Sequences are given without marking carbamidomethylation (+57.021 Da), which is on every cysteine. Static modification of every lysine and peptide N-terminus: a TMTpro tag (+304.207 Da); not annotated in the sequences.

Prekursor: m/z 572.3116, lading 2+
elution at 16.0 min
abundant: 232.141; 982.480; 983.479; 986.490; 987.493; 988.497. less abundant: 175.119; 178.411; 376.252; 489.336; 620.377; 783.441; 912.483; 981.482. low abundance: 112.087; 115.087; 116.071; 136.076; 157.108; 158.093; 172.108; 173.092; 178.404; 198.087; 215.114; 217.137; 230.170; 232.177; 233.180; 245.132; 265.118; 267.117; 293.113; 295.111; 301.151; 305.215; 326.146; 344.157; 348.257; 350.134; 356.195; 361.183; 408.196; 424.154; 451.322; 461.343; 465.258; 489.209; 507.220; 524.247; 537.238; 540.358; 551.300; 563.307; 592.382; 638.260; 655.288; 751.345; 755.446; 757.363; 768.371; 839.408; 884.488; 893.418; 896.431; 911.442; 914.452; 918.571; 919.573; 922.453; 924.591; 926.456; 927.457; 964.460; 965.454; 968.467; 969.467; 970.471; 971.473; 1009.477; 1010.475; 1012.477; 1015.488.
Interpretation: ALMYEGR [0.99]
Modified residues: only the fixed ones
Monoisotopic mass: 1142.6079 Da
Backbone bonds with an ion: 6 of 6
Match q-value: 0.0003
Protein match: Bifunctional 3'-phosphoadenosine 5'-phosphosulfate synthase 1 (PAPSS1, O43252)
Residues: 327-333
Protein's organism: Homo sapiens
Neutral mass: 1142.609 Da
Peaks accounted for: 112.087: imm(R-NH3), 136.076: imm(Y), 157.108: y1-H2O, 158.093: y1-NH3, 175.119: y1, 215.114: y2-NH3, 232.141: y2, 305.215: whole tag, 344.157: y3-NH3, 348.257: a1, 350.134: int. YEG, 361.183: y3, 376.252: b1, 408.196: int. LMY, 424.154: int. MYE, 461.343: a2, 489.336: b2, 507.220: y4-NH3, 524.247: y4, 537.238: int. LMYE, 563.307: prec-H2O^2, 592.382: a3, 620.377: b3, 638.260: y5-NH3, 655.288: y5, 751.345: y6-NH3, 755.446: a4, 768.371: y6, 783.441: b4, 884.488: a5, 912.483: b5

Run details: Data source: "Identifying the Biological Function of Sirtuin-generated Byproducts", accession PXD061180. This one is from Homo sapiens. Conditions of this sample: strain: HCT116; material: cell lysate; extract: soluble fraction after 48-58 °C heat gradient; multiplexed treatments: water control, O-acetyl-ADP-ribose, ADP-ribose, nicotinamide, NAD, AMP (1 mM each). The digest was prepared with trypsin. Spectra from Orbitrap Fusion Lumos, fragmentation method HCD.